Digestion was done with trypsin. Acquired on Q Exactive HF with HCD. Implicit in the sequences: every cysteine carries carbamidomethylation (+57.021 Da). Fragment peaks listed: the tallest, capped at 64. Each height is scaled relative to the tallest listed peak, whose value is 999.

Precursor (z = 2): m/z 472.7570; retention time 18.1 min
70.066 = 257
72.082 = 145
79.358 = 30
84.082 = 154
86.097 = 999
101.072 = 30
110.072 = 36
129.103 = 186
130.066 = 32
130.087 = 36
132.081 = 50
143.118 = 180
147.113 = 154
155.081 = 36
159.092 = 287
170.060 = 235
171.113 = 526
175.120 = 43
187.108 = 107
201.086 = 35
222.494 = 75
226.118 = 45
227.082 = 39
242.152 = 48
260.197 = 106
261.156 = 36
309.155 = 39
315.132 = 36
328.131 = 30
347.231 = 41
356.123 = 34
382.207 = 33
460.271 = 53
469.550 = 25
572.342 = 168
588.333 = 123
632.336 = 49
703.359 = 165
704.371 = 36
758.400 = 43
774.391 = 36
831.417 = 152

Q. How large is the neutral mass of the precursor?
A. 943.499 Da, which is the difference m/z − 1.00728 multiplied by 2.

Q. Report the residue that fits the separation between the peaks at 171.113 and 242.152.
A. Gap: 71.039 | Match: alanine (A) | Residue mass: 71.037

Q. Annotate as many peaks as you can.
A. y1 at 147.113, y2 at 260.197, y4 at 460.271, y6 at 588.333, y7 at 703.359, y8 at 774.391, y9 at 831.417, b2 at 171.113, b3 at 242.152, y1-H2O at 129.103, y1-NH3 at 130.087, a2 at 143.118, internal AE at 201.086, internal AN(deam)GA at 315.132, imm. K-NH3 at 84.082, imm. L/I at 86.097

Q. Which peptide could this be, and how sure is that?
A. LGAN(deam)GAAEIK
P(correct): 99%
Competing matches: nothing close

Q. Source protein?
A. non-specific serine/threonine protein kinase (SMACR_00815, A0A8S8ZXH6), residues 538 to 547.